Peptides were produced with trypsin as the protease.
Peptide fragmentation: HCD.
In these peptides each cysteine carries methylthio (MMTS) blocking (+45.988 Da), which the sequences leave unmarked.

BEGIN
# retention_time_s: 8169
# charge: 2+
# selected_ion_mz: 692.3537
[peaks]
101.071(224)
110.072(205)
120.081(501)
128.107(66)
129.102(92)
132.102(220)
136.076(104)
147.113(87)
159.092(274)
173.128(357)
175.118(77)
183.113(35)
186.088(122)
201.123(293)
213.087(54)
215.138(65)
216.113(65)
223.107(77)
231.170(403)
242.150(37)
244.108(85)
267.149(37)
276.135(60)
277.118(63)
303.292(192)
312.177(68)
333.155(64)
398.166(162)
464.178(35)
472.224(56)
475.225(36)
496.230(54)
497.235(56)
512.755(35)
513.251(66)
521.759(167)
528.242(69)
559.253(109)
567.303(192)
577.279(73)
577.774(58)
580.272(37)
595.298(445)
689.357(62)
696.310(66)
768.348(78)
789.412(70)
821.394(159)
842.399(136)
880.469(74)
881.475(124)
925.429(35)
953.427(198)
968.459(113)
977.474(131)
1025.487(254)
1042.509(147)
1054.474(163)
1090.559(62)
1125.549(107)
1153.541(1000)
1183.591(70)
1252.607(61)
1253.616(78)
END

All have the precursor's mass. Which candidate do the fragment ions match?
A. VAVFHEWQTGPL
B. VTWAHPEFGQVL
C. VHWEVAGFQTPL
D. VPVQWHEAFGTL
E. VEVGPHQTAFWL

B.

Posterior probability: 99%
Annotated peaks: 101.071 Q immonium, 110.072 H immonium, 120.081 F immonium, 132.102 y(1), 159.092 W immonium, 173.128 a(2), 183.113 b(2)-H2O, 186.088 int. GQ, 201.123 b(2), 231.170 y(2), 277.118 int. EF, 333.155 int. FGQ, 496.230 int. TWAH, 513.251 b(9)(2+), 559.253 int. PEFGQ, 567.303 a(5), 577.279 b(10)(2+), 595.298 b(5), 789.412 y(7), 821.394 b(7), 968.459 b(8), 1025.487 b(9), 1125.549 a(10), 1153.541 b(10), 1183.591 y(10), 1252.607 b(11), 1253.616 b(11) isotope